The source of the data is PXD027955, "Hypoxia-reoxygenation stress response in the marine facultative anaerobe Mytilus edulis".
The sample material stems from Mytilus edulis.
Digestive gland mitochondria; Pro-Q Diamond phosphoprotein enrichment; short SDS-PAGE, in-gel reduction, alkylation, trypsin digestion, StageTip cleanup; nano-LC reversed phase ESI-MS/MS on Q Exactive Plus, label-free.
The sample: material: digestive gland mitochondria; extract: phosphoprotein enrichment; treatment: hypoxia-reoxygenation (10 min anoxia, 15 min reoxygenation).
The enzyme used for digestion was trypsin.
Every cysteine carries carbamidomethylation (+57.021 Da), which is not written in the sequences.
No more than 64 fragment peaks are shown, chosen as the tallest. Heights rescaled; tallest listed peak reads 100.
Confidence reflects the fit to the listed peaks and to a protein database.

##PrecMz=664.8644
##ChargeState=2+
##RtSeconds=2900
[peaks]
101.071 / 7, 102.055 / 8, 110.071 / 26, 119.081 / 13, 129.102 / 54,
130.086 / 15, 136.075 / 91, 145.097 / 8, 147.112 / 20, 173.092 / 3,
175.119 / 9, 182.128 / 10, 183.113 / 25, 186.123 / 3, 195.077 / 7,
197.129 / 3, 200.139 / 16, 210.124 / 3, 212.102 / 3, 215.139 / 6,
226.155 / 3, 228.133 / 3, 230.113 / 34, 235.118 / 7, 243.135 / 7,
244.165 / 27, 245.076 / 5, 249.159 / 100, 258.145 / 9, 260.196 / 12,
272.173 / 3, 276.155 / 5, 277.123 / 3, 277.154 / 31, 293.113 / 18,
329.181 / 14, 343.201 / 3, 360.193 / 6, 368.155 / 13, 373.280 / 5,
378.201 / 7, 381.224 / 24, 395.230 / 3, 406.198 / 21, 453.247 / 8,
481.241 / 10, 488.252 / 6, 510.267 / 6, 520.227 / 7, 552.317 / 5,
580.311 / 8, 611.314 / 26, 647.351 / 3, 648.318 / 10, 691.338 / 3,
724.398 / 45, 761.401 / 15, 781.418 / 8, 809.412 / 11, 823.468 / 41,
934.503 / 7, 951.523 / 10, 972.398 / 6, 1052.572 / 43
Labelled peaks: 249.159 -> a2 | 136.075 -> immonium Y | 129.102 -> y1-H2O | 724.398 -> y6 | 1052.572 -> y9 | 823.468 -> y7 | 230.113 -> TQ internal | 277.154 -> b2 | 244.165 -> y2 | 611.314 -> y5 | 110.071 -> immonium H | 381.224 -> y3 | 147.112 -> y1 | 200.139 -> QV-CO internal | 130.086 -> y1-NH3 | 329.181 -> TQV internal | 368.155 -> TEH internal | 951.523 -> y8 | 481.241 -> ITEH internal | 102.055 -> immonium E | 378.201 -> b3 | 101.071 -> immonium Q | 934.503 -> y8-NH3 | 235.118 -> HP internal | 215.139 -> IT internal | 510.267 -> y4 | 360.193 -> b3-H2O | 488.252 -> b4-H2O | 226.155 -> y2-H2O | 212.102 -> TQ-H2O internal | 197.129 -> IT-H2O internal | 228.133 -> QV internal
Putative peptide: YITQVITEHPK
Confidence in the match: almost certain, 99%
Chemical formula: C61H97N15O18 | Error: +0.5 ppm | Bonds covered: 9 of 10 | Source protein: Protein farnesyltransferase/geranylgeranyltransferase type-1 subunit alpha (MEDL_57126, A0A8S3UN23) | Measured neutral mass: 1327.714 Da | Residues whose order the peaks leave open: Y1-I2